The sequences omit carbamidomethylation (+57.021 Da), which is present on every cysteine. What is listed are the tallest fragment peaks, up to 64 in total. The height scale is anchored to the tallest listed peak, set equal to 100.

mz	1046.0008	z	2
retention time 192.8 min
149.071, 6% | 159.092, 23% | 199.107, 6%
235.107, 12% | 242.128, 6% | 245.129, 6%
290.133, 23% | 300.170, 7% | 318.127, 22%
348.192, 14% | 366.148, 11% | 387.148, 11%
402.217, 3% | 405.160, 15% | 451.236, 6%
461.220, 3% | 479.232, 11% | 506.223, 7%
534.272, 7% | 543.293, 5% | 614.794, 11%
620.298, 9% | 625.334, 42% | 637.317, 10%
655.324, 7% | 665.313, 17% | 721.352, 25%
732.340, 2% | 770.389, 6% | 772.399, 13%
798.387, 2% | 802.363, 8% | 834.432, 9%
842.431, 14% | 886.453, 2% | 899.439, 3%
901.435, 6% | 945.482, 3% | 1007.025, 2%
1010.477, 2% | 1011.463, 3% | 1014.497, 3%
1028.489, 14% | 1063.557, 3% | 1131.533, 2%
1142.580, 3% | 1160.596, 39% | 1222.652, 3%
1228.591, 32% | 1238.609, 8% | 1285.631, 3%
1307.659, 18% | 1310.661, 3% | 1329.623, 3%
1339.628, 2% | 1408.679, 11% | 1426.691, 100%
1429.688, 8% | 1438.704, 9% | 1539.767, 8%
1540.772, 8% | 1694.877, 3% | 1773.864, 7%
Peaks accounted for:
ion	m/z
y5	625.334
y6	772.399
y7	901.435
y9	1131.533
y10	1228.591
y10(2+)	614.794
y11	1329.623
y12	1426.691
y13	1539.767
y13(2+)	770.389
y15	1773.864
b2	318.127
b3	405.160
b5	665.313
y12-H2O	1408.679
b3-H2O	387.148
a2	290.133
a5	637.317
internal-PT	199.107
internal-SF	235.107
internal-FP	245.129
internal-SFL	348.192
internal-MSF	366.148
internal-MSFL	479.232
imm(W)	159.092
y13 iso1	1540.772
Putative peptide: WMSFLPTPTEEFPFFSK [99%]
Modifications: none | Elemental formula: C103H139N19O26S | Theoretical neutral mass: 2089.9859 Da | Precursor error: +0.5 ppm | Intensity explained: 62% | Cleavages seen: 10 of 16 | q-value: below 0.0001 | Taxon: Caenorhabditis elegans | Precursor neutral mass: 2089.987 Da | Order not shown by the fragments: W1-M2, T9-E10, P13-K17

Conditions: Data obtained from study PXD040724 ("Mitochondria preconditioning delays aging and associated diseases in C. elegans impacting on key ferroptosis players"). The sample material stems from Caenorhabditis elegans. Sample details: material: whole worms; extract: tryptic digest of worm lysate. Peptides were produced with trypsin as the protease. Mass spectrometer used: Q Exactive.